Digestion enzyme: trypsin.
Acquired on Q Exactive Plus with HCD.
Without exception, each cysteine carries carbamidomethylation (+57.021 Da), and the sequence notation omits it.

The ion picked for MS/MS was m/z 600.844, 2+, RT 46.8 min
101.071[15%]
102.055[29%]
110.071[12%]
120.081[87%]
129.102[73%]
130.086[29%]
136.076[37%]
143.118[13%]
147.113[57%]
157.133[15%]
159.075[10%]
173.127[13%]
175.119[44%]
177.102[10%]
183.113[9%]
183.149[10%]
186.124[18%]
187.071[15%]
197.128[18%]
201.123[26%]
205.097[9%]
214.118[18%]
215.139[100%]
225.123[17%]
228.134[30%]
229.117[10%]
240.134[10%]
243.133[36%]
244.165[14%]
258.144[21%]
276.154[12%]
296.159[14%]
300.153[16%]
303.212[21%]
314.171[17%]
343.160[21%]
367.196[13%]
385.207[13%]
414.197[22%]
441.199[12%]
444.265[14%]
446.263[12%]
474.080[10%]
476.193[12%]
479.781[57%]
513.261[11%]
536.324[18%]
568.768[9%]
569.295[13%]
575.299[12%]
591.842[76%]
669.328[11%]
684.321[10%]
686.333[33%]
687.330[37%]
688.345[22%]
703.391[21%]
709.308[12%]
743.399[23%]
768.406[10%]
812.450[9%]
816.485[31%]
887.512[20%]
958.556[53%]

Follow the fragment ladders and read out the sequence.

With m/z 600.844 and charge 2+, the precursor has a neutral mass of 1199.673 Da.

In the y series, reading runs from the C-terminus and begins at water plus a proton (19.018):
y1 147.113: +128.095 = K
y2 276.154: +129.041 = E
y4 446.263: +170.109 = tentatively A + V, or G + L/I, order unknown
y5 575.299: +129.036 = E
y6 703.391: +128.092 = K
y7 816.485: +113.094 = L/I
y8 887.512: +71.027 = A
y9 958.556: +71.044 = A
Spacing between the final y ion and MH+: 242.12 = tentatively E + L/I, or K + N, order unknown

b ions in order from the N-terminus, measured from a proton (1.007):
b2 243.133: +242.126 = tentatively E + L/I, or K + N, order unknown
b3 314.171: +71.038 = A
b4 385.207: +71.036 = A

Partial sequence: {242.126}AALKE{170.109}EK. L is written for L/I.

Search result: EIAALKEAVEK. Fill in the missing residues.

Gap 242.126 -> EI (242.127)
Gap 170.109 -> AV (170.106)
Whole peptide: calculated 1199.676 Da, measured 1199.673.

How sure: confident, 99%
Annotation:
* 147.113 = y1
* 276.154 = y2
* 446.263 = y4
* 575.299 = y5
* 703.391 = y6
* 816.485 = y7
* 887.512 = y8
* 444.265 = y8 2+
* 958.556 = y9
* 479.781 = y9 2+
* 536.324 = y10 2+
* 243.133 = b2
* 314.171 = b3
* 385.207 = b4
* 129.102 = y1-H2O
* 130.086 = y1-NH3
* 258.144 = y2-H2O
* 225.123 = b2-H2O
* 296.159 = b3-H2O
* 367.196 = b4-H2O
* 102.055 = a1
* 215.139 = a2
* 591.842 = prec-H2O 2+
* 201.123 = VE-CO internal
* 229.117 = VE internal
* 300.153 = EAV internal